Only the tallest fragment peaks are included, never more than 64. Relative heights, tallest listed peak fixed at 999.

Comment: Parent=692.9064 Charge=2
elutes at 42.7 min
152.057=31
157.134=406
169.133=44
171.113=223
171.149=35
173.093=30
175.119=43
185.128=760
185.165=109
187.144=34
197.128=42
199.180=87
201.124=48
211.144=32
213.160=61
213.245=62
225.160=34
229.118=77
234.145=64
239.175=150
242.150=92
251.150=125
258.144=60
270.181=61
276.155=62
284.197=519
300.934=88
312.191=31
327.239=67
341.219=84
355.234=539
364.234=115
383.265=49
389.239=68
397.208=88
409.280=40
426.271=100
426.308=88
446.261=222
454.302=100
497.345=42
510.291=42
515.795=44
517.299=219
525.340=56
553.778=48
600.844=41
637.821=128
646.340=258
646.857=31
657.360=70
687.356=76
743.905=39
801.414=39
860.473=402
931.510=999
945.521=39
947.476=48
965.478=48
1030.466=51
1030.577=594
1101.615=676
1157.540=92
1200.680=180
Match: ALVAVAK[+86.0368]EAGLEK - very likely
Monoisotopic mass: 1383.7973 Da
Mass error: +0.7 ppm
Cleavages seen: 10 of 12
Observed mass: 1383.798 Da
Order taken from the database: A1-L2, E12-K13
Assignments:
mz,ion
276.155,y2
389.239,y3
446.261,y4
517.299,y5
646.340,y6
860.473,y7
931.510,y8
1030.577,y9
515.795,y9++
1101.615,y10
1200.680,y11
600.844,y11++
185.128,b2
284.197,b3
355.234,b4
454.302,b5
525.340,b6
258.144,y2-H2O
157.134,a2
327.239,a4
426.308,a5
497.345,a6
171.113,int. VA
185.165,int. LV-CO
213.160,int. LV
242.150,int. AVA
270.181,int. VAV
341.219,int. VAVA
383.265,int. LVAV

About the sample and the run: Proteome-wide survey of lysine lactylation in the necrotrophic plant pathogen Botrytis cinerea. Mycelial proteins from a pooled set of cultures were digested, lactylated peptides were enriched with a pan anti-lactyllysine antibody and identified by LC-MS/MS; there is no comparison between conditions. The protein sample was treated with trypsin for digestion. MS/MS on Q Exactive HF, fragmentation by HCD.